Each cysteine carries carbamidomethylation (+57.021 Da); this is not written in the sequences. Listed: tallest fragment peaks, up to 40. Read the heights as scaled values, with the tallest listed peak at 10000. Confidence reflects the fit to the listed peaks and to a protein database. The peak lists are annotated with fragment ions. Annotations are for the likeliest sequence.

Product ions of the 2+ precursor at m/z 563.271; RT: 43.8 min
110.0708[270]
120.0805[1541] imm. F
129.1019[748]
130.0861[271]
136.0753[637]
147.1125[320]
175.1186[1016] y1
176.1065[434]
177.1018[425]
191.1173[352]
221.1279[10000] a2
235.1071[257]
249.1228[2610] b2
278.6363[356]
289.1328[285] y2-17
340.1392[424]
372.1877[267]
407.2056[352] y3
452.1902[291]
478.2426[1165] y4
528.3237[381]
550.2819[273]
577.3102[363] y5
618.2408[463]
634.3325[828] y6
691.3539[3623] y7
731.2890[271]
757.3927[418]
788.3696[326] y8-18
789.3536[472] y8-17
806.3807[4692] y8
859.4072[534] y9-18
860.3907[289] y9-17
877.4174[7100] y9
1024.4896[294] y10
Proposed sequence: TFAN(+0.98)GGVATMR
Reliability: 99%
Next best: n/a
Modifications: deamidation on N4
Theoretical neutral mass: 1124.5284 Da
Explained intensity: 84%
Protein: Phosphopentomutase (PGM2, Q96G03)
Residues: 548-558
Organism: Homo sapiens
Measured neutral mass: 1124.527 Da

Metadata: Material from Homo sapiens was analysed. Recorded for this sample: clinical group: histologically normal; time: adult; material: CD8+ T cells; extract: SDS-PAGE gel protein fractionation; method: gel fractionation, LTQ Orbitrap Elite; fraction: 12. Fragmentation technique: HCD.